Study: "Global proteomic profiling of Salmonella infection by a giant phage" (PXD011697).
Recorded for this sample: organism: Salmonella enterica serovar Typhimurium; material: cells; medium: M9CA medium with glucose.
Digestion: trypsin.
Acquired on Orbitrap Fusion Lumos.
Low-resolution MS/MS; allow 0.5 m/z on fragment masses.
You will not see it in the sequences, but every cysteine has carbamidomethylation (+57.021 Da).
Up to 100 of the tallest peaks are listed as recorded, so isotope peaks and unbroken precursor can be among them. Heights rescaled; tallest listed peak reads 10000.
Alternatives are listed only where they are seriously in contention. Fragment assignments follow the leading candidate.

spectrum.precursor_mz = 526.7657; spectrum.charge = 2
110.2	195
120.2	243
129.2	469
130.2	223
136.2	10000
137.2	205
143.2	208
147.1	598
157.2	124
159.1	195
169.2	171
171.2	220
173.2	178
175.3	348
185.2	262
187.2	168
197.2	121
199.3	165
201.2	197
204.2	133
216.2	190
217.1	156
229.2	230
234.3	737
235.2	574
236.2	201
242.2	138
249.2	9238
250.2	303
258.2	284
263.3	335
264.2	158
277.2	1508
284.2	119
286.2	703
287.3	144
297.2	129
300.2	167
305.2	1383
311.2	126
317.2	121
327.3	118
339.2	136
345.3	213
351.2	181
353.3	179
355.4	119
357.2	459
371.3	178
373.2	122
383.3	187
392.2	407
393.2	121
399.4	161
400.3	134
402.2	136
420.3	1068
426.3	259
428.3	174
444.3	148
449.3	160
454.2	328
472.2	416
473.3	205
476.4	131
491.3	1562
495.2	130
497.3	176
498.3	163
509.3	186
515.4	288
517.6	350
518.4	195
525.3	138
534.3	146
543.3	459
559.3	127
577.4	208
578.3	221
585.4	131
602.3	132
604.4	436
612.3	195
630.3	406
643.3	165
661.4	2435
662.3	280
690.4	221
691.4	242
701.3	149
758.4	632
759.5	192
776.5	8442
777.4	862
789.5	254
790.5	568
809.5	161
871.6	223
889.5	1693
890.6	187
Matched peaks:
m/z 147.1: y1
m/z 234.3: y2
m/z 305.2: y3
m/z 420.3: y4
m/z 491.3: y5
m/z 604.4: y6
m/z 661.4: y7
m/z 776.5: y8
m/z 889.5: y9
m/z 277.2: b2
m/z 392.2: b3
m/z 129.2: y1-H2O
m/z 758.4: y8-H2O
m/z 871.6: y9-H2O
m/z 249.2: a2
m/z 393.2: b3+i
m/z 662.3: y7+i
m/z 759.5: y8-H2O+i
m/z 777.4: y8+i
m/z 890.6: y9+i
Plausible peptides: {"YLDGLADASK": 0.99}
Molecular formula: C46H73N11O17 | Intensity explained: 55% | Backbone bonds with an ion: 9 of 9 | Residues whose order the peaks leave open: none